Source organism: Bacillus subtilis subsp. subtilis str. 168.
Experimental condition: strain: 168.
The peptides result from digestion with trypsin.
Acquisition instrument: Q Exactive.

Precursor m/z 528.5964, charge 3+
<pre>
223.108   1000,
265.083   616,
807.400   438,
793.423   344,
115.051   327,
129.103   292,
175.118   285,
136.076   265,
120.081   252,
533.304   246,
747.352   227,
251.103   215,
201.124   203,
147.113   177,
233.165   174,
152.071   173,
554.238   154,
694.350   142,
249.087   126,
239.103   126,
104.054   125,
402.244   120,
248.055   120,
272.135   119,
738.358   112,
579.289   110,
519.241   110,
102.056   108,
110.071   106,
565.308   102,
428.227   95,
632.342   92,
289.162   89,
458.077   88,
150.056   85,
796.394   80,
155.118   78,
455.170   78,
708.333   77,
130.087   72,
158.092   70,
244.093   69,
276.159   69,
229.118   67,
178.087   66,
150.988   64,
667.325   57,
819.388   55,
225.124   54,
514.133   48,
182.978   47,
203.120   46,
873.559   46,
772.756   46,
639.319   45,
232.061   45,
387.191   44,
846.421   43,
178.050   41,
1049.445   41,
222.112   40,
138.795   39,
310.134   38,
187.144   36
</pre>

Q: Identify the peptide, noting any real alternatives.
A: MGHEVLAVDINEEK (confidence 0.99)

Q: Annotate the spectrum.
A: 129.103 y1-H2O | 747.352 y6 | 147.113 y1 | 554.238 b5 | 104.054 Imm-M | 738.358 b7 | 519.241 y4 | 102.056 Imm-E | 110.071 Imm-H | 565.308 y10 2+ | 455.170 b4 | 130.087 y1-NH3 | 276.159 y2 | 667.325 b6 | 387.191 y3-H2O | 846.421 y7

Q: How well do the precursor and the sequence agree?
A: Computed m/z 528.5960, giving +0.8 ppm error.

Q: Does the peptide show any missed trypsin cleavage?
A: Zero.

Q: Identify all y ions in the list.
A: y1, y2, y4, y6, y7 and y10.